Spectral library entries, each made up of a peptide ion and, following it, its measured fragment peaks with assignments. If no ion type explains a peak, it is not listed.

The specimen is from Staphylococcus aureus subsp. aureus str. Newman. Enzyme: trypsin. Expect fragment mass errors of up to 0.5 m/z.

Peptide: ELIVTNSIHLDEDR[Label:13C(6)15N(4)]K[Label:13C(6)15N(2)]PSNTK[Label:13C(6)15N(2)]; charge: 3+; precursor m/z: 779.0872
243.2	4	b2
338.2	4	b3-H2O
356.3	3	b3
428.9	3	y7++
554.4	3	y5
608.3	4	y10++
627.8	10	y16+++
660.8	18	y17+++
665.3	9	y11++
733.3	11	y12++
790.1	7	y13++
833.4	9	y14++
890.5	32	y15++
940.9	100	y16++
990.4	92	y17++
1047.3	37	y18++
1091.1	8	b19++
1235.7	1	b11
Match confidence: firm, 99%

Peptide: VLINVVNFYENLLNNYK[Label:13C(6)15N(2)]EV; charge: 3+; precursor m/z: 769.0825
383.3	2	y3
440.5	4	b4
531.9	3	b9++
539.4	12	b5
638.6	10	b6
653.6	8	b11++
660.4	9	y5
710.3	42	b12++
752.6	9	b7
756.6	6	y6-H2O
884.2	23	y14++
887.6	27	y7
899.7	12	b8
962.3	49	b16++
1045.7	8	b9-NH3
1047.3	10	y17++
1094.9	100	b18++
1114.6	12	y9
1306.0	3	b11
1418.8	8	b12
1420.0	3	b12 isotope
1532.0	3	b13
1760.0	2	b15
Match confidence: firm, 99%

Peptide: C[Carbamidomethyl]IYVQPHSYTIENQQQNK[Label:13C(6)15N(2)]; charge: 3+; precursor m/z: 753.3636
246.1	8	a2
274.1	3	b2
437.3	5	b3
536.4	3	b4
646.5	4	b5-H2O
647.5	2	b5-H2O isotope
744.5	3	b6-NH3
767.6	3	y6
798.0	11	y13++
853.3	10	y14-H2O++ or y14-NH3++
862.1	6	y14++
896.6	5	y7
911.8	18	y15++
993.3	100	y16++
1110.6	3	y9
Match confidence: firm, 99%

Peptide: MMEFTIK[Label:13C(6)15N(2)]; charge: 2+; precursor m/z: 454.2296
137.2	2	y1-H2O
155.2	3	y1
235.0	22	a2
263.0	18	b2
268.3	3	y2
369.2	4	y3
392.3	6	b3
445.3	96	p-H2O++
516.4	9	y4
645.5	100	y5
758.5	3	y6-H2O
776.5	80	y6
Match confidence: firm, 99%

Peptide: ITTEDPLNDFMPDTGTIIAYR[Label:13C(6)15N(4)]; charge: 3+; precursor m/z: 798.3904
348.2	4	y2
419.2	16	y3
452.9	5	y8++
532.5	27	y4
549.8	59	y10-H2O++
558.8	100	y10++
560.2	15	b5
624.5	23	y11++
639.4	14	b11++ or b6-H2O
645.2	12	y5
698.2	21	y12++
786.5	22	y7-NH3
904.5	22	y8
908.6	33	y16-H2O++
917.4	35	y16++
922.5	47	b17-H2O++
988.0	20	b18++
999.3	43	b9
1023.6	33	b19++
1090.4	12	y19++
1116.7	48	y10
1146.5	41	b10
1259.5	20	b11-H2O
1277.5	61	b11
1278.4	12	b11 isotope
1590.8	2	b14
Match confidence: firm, 99%

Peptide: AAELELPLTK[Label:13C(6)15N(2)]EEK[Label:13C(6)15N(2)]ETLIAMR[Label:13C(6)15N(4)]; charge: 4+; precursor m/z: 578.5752
272.2	3	b3
385.2	6	b4
387.3	6	y3
500.4	5	y4
562.4	17	y14+++
600.0	24	y15+++
643.1	54	y16+++
680.8	70	y17+++
723.7	100	y18+++
837.5	18	b8
843.0	10	y14++
849.9	2	b15++
906.7	8	b16++
Match confidence: firm, 99%